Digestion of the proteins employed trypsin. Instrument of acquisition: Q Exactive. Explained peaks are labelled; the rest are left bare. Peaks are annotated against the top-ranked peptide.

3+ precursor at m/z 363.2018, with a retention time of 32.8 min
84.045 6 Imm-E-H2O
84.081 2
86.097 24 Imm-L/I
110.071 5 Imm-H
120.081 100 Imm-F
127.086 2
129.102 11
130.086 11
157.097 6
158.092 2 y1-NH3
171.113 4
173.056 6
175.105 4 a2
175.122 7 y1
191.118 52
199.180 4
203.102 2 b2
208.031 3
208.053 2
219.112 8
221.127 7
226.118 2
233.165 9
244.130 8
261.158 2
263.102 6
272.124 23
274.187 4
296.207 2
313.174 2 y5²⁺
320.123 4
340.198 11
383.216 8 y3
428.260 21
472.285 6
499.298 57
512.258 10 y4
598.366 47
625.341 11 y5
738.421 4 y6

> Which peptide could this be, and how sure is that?
#1 TTFLIEHAR (confidence 0.99)